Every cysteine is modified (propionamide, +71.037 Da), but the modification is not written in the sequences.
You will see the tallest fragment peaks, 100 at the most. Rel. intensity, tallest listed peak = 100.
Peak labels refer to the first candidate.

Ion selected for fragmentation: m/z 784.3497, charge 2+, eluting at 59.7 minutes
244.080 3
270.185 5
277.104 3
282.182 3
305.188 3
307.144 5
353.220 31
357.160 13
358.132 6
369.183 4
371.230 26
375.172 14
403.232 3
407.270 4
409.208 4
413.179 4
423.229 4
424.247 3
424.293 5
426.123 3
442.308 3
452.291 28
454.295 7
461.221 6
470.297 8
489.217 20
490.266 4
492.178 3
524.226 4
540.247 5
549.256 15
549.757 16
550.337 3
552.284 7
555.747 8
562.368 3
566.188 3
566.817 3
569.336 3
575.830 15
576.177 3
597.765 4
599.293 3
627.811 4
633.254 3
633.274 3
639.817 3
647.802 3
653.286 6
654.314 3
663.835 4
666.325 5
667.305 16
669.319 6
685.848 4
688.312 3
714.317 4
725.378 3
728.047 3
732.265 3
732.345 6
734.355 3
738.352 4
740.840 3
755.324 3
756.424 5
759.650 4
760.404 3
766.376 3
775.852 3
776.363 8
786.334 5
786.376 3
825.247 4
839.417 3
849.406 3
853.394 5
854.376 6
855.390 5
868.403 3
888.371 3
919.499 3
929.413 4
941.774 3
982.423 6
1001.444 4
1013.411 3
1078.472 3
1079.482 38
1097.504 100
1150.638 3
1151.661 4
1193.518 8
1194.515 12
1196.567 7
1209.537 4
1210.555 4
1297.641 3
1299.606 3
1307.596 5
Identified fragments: y3 +TFR (423.229), y4 +E (552.284), y5 +N(deam) (667.305), y6 +W (853.394), y7 +E (982.423), y8 +P (1079.482), y8²⁺ (540.247), y9 +N (1193.518), b3 +CSL (375.172), b4 +N (489.217), y11-H2O²⁺ (688.312), b3-H2O (357.160), a4 (461.221)
Shortlist: {"CSLNPEWN(deam)ETFR": 0.98}
Modifications: deamidation on N8 | Intensity explained: 21% | Backbone bonds with an ion: 7 of 11 | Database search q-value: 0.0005 | Protein's organism: Homo sapiens | Residues the ladder does not order: C1-L3, T10-R12

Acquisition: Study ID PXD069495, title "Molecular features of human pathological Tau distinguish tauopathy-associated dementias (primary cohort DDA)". Sample species: Homo sapiens. The digest was prepared with trypsin. The experiment used timsTOF Pro as its mass spectrometer.